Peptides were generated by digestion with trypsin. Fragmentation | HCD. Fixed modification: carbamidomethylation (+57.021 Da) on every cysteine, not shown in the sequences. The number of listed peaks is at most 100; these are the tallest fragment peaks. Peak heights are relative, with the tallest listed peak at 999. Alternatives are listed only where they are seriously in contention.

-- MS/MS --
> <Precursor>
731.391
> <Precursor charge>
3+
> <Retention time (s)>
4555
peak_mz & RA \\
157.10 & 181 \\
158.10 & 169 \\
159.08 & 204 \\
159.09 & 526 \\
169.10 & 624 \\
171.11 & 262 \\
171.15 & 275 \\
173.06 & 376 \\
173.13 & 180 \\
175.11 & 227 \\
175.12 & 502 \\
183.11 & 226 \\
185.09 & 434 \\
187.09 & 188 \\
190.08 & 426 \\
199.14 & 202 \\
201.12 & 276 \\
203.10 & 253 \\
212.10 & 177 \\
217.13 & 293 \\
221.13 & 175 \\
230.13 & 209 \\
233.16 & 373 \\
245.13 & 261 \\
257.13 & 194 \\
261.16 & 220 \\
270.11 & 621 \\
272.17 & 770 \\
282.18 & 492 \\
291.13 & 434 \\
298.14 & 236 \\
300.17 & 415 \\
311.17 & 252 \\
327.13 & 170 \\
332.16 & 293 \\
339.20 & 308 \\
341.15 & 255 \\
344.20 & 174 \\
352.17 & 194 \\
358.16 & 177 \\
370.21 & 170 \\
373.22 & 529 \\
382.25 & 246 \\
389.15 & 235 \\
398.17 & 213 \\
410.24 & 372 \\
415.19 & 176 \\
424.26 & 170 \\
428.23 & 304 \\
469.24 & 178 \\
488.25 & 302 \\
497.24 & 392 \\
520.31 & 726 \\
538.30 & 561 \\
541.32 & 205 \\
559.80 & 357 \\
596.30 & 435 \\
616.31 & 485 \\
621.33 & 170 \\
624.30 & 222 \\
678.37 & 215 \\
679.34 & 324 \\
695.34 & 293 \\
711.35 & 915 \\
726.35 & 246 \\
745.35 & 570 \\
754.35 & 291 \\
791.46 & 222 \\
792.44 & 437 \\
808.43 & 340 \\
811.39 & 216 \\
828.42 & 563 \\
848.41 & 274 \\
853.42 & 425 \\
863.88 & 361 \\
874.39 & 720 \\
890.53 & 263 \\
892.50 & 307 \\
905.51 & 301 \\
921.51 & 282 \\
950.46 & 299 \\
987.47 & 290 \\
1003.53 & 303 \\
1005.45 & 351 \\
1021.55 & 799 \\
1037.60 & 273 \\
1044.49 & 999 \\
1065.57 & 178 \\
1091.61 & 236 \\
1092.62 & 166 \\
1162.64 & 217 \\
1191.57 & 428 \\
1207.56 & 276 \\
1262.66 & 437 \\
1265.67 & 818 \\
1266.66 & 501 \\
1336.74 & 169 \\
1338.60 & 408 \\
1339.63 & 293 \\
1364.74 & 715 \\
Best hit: LWQLLHTEPFVPALGAQTGN
Match confidence: near certain
Competing matches: none in contention
Chemical formula: C102H154N26O28
Share of listed intensity explained: 28%
Bonds covered: 10 of 19
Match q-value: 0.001
Order not shown by the fragments: L1-W2, L4-H6, P12-Q17, G19-N20
Peak labels:
1265.67: b10
1021.55: b8
272.17: a2
1364.74: b11
828.42: y9
538.30: internal-PALGAQ
159.09: immonium W
282.18: internal-PAL
291.13: y3
190.08: y2
300.17: b2
173.06: y2-NH3
410.24: internal-PALGA
559.80: b9++
339.20: internal-PALG
892.50: b7
428.23: b3
791.46: b6
811.39: y9-NH3
257.13: internal-GAQ
344.20: internal-PFV
370.21: internal-LGAQ
1336.74: a11